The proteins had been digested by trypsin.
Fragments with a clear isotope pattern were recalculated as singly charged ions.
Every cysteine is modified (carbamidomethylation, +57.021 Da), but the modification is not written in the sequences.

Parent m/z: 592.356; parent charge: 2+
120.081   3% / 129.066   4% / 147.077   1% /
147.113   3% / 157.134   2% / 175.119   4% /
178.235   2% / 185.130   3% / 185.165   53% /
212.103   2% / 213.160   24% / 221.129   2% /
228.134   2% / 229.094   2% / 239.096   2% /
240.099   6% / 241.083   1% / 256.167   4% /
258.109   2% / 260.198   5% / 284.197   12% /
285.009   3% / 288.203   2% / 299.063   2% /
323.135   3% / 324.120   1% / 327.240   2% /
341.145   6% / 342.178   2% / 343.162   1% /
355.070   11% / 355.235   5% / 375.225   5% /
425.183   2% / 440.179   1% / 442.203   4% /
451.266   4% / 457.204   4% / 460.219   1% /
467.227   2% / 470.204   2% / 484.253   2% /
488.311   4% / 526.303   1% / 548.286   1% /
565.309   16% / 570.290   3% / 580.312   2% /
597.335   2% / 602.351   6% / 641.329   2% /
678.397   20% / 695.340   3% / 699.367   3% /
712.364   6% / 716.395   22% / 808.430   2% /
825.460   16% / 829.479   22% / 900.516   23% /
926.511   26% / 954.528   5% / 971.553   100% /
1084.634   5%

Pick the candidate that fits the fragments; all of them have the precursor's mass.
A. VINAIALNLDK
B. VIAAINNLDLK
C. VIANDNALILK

Choose B, VIAAINNLDLK. The number of matched b and y ions is 6 for A, 13 for B and 7 for C.

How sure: very high
Peak identities: [(971.553, "y9"), (185.165, "a2"), (213.160, "b2"), (900.516, "y8"), (716.395, "y6"), (829.479, "y7"), (678.397, "b7-H2O"), (284.197, "b3"), (602.351, "y5"), (954.528, "y9-NH3"), (375.225, "y3"), (260.198, "y2"), (355.235, "b4"), (1084.634, "y10"), (457.204, "internal NNLD"), (488.311, "y4"), (256.167, "internal IAA"), (185.130, "internal IA"), (699.367, "y6-NH3"), (147.113, "y1"), (342.178, "internal INN"), (327.240, "a4"), (228.134, "internal IN"), (229.094, "internal NN"), (157.134, "internal IA-CO"), (343.162, "internal NLD")]